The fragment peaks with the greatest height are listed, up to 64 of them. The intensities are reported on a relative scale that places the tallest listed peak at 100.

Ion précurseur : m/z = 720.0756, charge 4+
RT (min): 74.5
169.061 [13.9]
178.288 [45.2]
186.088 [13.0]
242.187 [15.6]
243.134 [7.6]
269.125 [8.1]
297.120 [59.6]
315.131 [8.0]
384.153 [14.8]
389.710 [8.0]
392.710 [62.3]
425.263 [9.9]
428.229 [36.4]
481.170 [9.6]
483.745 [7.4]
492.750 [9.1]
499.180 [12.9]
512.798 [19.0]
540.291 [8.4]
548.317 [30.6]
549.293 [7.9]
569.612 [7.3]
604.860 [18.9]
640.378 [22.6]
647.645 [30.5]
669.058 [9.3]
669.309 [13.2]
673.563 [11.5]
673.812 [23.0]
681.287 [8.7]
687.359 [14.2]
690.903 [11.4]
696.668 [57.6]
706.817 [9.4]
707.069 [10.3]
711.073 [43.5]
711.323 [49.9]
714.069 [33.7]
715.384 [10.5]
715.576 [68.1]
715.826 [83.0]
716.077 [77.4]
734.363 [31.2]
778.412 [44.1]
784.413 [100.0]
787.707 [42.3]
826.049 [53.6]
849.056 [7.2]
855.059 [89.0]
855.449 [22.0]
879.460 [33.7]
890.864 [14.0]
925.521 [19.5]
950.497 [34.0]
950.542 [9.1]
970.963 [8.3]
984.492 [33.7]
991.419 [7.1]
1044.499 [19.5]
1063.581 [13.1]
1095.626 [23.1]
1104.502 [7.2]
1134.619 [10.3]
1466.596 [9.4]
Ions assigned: 169.061 b2-18, 186.088 int GQ, 243.134 int LE, 297.120 b3-18, 315.131 b3, 384.153 b4-18, 392.710 y6^2, 425.263 y3, 428.229 y7^2, 483.745 y8-18^2, 492.750 y8^2, 499.180 b5-18, 540.291 y4, 549.293 y9^2, 569.612 y14^3, 647.645 y16^3, 673.563 y22^4, 673.812 y22^4 iso1, 687.359 y5, 696.668 y17^3, 715.576 p-18^4, 715.826 p-17^4, 716.077 p-17^4 iso1, 734.363 y18^3, 784.413 y6, 787.707 y19^3, 826.049 y20^3, 855.059 y21^3, 855.449 y7, 890.864 b15^2, 970.963 y16^2, 984.492 y8, 1044.499 y17^2
Call: EGQSDC(+57.02)IFSFHDEDLLEAPFDHIR - 0.99
Formula: C126H181N33O43S
Precursor error: +0.7 ppm
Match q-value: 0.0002
Protein: HTH domain-truncated transcriptional regulator QseD (qseD, Q8X487)
Residues: 84-107
Observed mass: 2876.273 Da
Stretches of unproven order: E1-G2, S9-F10, H11-L15, H22-R24

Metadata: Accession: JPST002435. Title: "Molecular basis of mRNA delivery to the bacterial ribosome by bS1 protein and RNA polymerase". Organism(s): Escherichia coli. The sample: fraction: peptide SEC fraction 7. The digesting enzyme was trypsin. Spectra from Orbitrap Fusion Lumos, fragmentation method HCD.